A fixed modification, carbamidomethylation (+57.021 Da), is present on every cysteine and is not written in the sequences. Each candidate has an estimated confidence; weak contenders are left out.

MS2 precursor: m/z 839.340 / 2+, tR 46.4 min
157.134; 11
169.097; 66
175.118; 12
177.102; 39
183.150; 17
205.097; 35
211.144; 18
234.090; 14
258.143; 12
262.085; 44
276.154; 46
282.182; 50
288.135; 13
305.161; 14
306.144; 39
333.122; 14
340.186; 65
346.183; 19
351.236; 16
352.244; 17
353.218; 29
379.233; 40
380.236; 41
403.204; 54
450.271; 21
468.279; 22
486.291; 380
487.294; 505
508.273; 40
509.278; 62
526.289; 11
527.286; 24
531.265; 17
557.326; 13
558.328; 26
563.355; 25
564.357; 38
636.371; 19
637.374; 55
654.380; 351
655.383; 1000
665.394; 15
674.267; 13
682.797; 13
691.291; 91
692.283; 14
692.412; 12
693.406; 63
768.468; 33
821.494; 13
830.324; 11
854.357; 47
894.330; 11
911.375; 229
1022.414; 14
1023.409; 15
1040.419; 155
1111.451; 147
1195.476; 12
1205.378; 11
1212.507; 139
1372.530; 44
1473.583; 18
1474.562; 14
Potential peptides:
1. GFTCTAEGYCQGGNR [0.99]
Theoretical neutral mass: 1676.6671 Da; Matched intensity: 26%; Cleavages seen: 12 of 14; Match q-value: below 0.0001; From protein: Progranulin (Grn, A0A8C2QF35); Protein's organism: Cricetulus griseus
Fragment matches: 911.375: y8 | 1040.419: y9 | 1111.451: y10 | 1212.507: y11 | 691.291: y6 | 403.204: y4 | 854.357: y7 | 1372.530: y12 | 177.102: a2 | 306.144: b3 | 205.097: b2 | 346.183: y3 | 1473.583: y13 | 531.265: y5 | 1023.409: y9-H2O iso1 | 333.122: internal-CTA | 1022.414: y9-H2O | 674.267: y6-NH3 | 288.135: b3-H2O | 1195.476: y11-NH3 | 175.118: y1 | 830.324: prec-H2O²⁺

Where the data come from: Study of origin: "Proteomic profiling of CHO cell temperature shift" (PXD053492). Taxonomy: Cricetulus griseus. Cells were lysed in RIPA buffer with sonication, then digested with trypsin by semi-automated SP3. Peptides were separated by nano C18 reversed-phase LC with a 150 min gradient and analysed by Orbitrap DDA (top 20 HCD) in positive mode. Conditions of this sample: strain: CHO-K1 (monoclonal antibody producing); material: cells; medium: SFM-II; treatment: 37 °C (no shift). The digestion used trypsin. The fragmentation method was HCD, and the measurements were made on Orbitrap Eclipse.